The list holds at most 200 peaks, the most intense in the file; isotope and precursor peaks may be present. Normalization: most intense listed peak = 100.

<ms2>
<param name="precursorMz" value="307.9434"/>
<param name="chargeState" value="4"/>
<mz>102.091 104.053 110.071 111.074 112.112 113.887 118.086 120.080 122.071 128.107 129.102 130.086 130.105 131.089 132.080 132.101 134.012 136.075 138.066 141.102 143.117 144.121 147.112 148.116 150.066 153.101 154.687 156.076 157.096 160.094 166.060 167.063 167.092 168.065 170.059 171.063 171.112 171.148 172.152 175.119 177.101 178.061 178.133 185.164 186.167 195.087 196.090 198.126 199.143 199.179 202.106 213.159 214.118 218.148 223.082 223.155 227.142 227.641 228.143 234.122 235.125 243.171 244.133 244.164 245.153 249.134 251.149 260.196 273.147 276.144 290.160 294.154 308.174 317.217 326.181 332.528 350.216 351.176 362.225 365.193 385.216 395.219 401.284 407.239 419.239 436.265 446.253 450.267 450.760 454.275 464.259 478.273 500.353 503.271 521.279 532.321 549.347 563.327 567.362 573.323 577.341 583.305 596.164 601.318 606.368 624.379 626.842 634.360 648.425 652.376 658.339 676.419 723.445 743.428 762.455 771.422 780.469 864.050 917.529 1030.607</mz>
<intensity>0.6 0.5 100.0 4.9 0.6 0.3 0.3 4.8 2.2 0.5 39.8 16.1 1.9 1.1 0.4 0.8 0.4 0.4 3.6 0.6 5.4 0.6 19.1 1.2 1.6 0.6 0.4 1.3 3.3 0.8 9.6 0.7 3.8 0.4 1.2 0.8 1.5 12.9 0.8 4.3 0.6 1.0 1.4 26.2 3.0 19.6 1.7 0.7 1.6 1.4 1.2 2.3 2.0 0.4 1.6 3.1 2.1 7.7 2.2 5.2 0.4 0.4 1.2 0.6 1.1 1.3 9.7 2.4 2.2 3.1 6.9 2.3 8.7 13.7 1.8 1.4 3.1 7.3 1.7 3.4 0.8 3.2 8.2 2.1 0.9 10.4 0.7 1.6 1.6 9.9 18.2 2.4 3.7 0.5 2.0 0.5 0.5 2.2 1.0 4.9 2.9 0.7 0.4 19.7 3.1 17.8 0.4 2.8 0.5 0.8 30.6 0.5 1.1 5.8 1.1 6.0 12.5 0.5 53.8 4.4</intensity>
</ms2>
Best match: VVIHGVGLHGLK (firm)
Calculated monoisotopic mass: 1227.7452 Da
Mass error: -0.6 ppm
Bond coverage: 10 of 11
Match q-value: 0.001
Observed mass: 1227.744 Da
Residues the ladder does not order: none
Peak labels: 110.071 H immonium | 111.074 H immonium 13C | 129.102 y1-H2O | 130.086 y1-NH3 | 130.105 y1-H2O 13C | 131.089 y1-NH3 13C | 143.117 internal GL-CO | 144.121 internal GL-CO 13C | 147.112 y1 | 148.116 y1 13C | 157.096 internal GV | 167.092 internal HG-CO | 171.112 internal GL | 171.148 a2 | 172.152 a2 13C | 185.164 internal VI-CO | 186.167 internal VI-CO 13C | 195.087 internal HG | 196.090 internal HG 13C | 199.143 b2 | 213.159 internal VI | 214.118 internal GVG | 223.155 internal IH-CO | 227.641 y4++ | 228.143 y4++ 13C | 243.171 y2-NH3 | 251.149 internal IH | 260.196 y2 | 294.154 internal HGV | 317.217 y3 | 350.216 internal VIH | 351.176 internal HGVG | 362.225 y7++ | 365.193 internal GLHG | 407.239 internal VIHG | 436.265 y4-H2O | 454.275 y4 | 567.362 y5 | 624.379 y6 | 723.445 y7 | 780.469 y8 | 917.529 y9 | 1030.607 y10

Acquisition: Digested with trypsin. Instrument = Q Exactive. Processing: isotope clusters collapsed and converted to charge 1; other peaks left as measured.